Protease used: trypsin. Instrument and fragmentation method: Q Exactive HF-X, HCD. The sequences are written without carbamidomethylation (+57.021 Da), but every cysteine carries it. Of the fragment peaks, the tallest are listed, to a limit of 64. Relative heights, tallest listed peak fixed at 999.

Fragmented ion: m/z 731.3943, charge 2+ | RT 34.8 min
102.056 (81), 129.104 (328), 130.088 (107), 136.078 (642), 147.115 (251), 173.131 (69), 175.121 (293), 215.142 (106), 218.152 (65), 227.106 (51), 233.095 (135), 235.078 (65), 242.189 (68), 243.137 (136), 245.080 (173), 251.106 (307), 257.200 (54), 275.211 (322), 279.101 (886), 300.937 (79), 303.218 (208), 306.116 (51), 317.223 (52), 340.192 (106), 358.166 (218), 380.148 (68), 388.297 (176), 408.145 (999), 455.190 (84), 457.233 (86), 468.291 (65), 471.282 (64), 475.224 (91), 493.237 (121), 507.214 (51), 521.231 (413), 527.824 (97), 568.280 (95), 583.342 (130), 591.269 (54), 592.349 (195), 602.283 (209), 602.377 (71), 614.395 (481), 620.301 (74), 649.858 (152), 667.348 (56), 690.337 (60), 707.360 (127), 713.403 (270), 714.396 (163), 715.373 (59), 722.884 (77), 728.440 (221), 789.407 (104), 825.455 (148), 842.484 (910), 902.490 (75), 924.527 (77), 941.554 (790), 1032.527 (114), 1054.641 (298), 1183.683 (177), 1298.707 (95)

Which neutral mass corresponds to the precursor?
That works out to 1460.774 Da: (m/z − 1.00728) × 2.

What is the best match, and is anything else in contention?
YDELVNNPEIKK
Confidence: 0.99

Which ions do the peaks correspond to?
| m/z | ion |
|---|---|
| 147.12 | y1 |
| 275.21 | y2 |
| 388.30 | y3 |
| 614.40 | y5 |
| 728.44 | y6 |
| 842.48 | y7 |
| 941.55 | y8 |
| 471.28 | y8^2+ |
| 1054.64 | y9 |
| 527.82 | y9^2+ |
| 1183.68 | y10 |
| 592.35 | y10^2+ |
| 1298.71 | y11 |
| 649.86 | y11^2+ |
| 279.10 | b2 |
| 408.15 | b3 |
| 521.23 | b4 |
| 620.30 | b5 |
| 129.10 | y1-H2O |
| 130.09 | y1-NH3 |
| 257.20 | y2-H2O |
| 825.46 | y7-NH3 |
| 924.53 | y8-NH3 |
| 583.34 | y10-H2O^2+ |
| 251.11 | a2 |
| 380.15 | a3 |
| 493.24 | a4 |
| 722.88 | prec-NH3^2+ |
| 215.14 | EL-CO internal |
| 227.11 | PE internal |
| 242.19 | IK internal |
| 243.14 | EL internal |
| 245.08 | DE internal |
| 340.19 | PEI internal |
| 358.17 | DEL internal |
| 457.23 | DELV internal |
| 468.29 | PEIK internal |
| 102.06 | immonium E |
| 136.08 | immonium Y |
Likely co-fragmented peptide: M(ox)SAQQIVVADEEK/2 at m/z 732.36, with b2 235.08, b3 306.12, y5 591.27, y6 690.34, y7 789.41, y8 902.49